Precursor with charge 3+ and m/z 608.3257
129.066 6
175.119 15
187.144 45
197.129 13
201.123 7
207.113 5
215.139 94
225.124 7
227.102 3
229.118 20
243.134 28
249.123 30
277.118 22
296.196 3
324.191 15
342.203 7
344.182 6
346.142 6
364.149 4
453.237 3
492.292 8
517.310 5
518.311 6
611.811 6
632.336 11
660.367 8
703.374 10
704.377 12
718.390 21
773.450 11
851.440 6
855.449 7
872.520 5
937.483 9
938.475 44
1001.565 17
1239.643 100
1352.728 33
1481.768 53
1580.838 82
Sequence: EIVELPMRHPEVFAR [very strong]
Calculated monoisotopic mass: 1821.9560 Da
Matched intensity: 64%
Cleavages seen: 8 of 14
Order not shown by the fragments: E1-I2, P6-R8, P10-E11, V12-A14
Annotated peaks:
129.066 6 ?
175.119 15 y1
187.144 45 ?
197.129 13 ?
201.123 7 int(VE-CO)
207.113 5 ?
215.139 94 a2
225.124 7 b2-H2O
227.102 3 int(PE)
229.118 20 int(VE)
243.134 28 b2
249.123 30 ?
277.118 22 ?
296.196 3 ?
324.191 15 b3-H2O
342.203 7 b3
344.182 6 ?
346.142 6 ?
364.149 4 ?
453.237 3 b4-H2O
492.292 8 y4
517.310 5 ?
518.311 6 ?
611.811 6 y10-NH3²⁺
632.336 11 ?
660.367 8 ?
703.374 10 ?
704.377 12 ?
718.390 21 y6
773.450 11 ?
851.440 6 ?
855.449 7 y7
872.520 5 ?
937.483 9 ?
938.475 44 ?
1001.565 17 ?
1239.643 100 y10
1352.728 33 y11
1481.768 53 y12
1580.838 82 y13

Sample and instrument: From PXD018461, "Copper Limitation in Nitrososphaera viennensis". Derived from Nitrososphaera viennensis EN76. The sample: strain: EN76; material: cells; treatment: copper limitation (TETA chelator); time: 13 days; extract: TRIzol protein extract. The proteins underwent trypsin digestion. Instrument used: Q Exactive Plus. Peaks come from MaxQuant's processed lists, in which most multiply charged fragments are given as 1+.